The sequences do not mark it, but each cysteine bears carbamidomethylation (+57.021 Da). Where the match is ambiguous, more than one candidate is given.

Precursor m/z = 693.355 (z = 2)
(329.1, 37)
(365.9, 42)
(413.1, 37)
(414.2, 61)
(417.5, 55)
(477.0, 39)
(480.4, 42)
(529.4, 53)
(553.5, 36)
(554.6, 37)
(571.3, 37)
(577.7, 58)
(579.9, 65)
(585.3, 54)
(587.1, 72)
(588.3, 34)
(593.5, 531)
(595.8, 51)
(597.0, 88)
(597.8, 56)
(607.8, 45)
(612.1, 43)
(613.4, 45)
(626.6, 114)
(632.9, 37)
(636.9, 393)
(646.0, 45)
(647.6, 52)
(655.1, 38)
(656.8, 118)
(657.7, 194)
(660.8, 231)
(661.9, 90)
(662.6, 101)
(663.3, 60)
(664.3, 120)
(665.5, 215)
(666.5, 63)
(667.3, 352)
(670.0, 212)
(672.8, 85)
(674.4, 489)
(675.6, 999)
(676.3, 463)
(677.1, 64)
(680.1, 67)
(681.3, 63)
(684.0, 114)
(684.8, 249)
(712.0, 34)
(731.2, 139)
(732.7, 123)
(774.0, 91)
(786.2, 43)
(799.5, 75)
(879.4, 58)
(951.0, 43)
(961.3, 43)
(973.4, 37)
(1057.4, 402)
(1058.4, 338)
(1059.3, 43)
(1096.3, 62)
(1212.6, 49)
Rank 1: ISKPTQGSPAEDR
Match probability: 98%
Also possible: n/a
Mods: none
Elemental formula: C57H96N18O22
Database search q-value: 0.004
Assignments: {"b3": 329.1, "y10++": 529.4, "y5": 587.1, "y5 iso1": 588.3, "y11++": 593.5, "y12++": 636.9, "y6": 674.4, "y7": 731.2, "b8": 799.5, "b9-NH3": 879.4, "y10": 1057.4, "y10 iso1": 1058.4}

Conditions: Peptides were produced with trypsin as the protease. The peptide ions were fragmented by CID. MS2 resolution: low (0.5 m/z tolerance).